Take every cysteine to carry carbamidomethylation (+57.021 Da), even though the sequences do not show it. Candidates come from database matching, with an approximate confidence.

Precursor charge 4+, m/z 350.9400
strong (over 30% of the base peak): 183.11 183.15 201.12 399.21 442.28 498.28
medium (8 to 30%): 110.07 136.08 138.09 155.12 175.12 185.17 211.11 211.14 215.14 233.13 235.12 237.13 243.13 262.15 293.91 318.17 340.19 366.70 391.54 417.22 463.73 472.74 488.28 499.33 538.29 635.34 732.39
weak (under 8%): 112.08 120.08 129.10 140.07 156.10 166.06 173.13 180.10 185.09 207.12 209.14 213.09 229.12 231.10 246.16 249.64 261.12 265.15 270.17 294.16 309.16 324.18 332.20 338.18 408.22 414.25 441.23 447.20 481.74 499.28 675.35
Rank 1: EVPLETPHVHSR (prob. 90%)
Molecular formula: C61H97N19O19 | Calculated monoisotopic mass: 1399.7208 Da | Share of listed intensity explained: 63% | Precursor neutral mass: 1399.731 Da
Peak identities: 110.07 [immonium H] | 175.12 [y1] | 183.15 [int(PL-28)] | 201.12 [a2] | 207.12 [int(PH-28)] | 209.14 [int(HV-28)] | 211.11 [b2-18] | 211.14 [int(PL)] | 213.09 [int(ET-18)] | 215.14 [int(LE-28)] | 229.12 [b2] | 231.10 [int(ET)] | 235.12 [int(PH)] | 237.13 [int(HV)] | 243.13 [int(LE)] | 249.64 [y4(2+)] | 262.15 [y2] | 293.91 [y10(4+)] | 294.16 [y10(4+) 13C] | 318.17 [y5(2+)] | 340.19 [int(PLE)] | 366.70 [y6(2+)] | 391.54 [y10(3+)] | 399.21 [y3] | 408.22 [y7-18(2+)] | 417.22 [y7(2+)] | 441.23 [int(PLET)] | 472.74 [y8-18(2+)] | 481.74 [y8(2+)] | 498.28 [y4] | 538.29 [y9(2+)] | 635.34 [y5] | 675.35 [int(PLETPH)] | 732.39 [y6]

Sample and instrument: The sample derives from Homo sapiens. The technique used to fragment the peptides was HCD.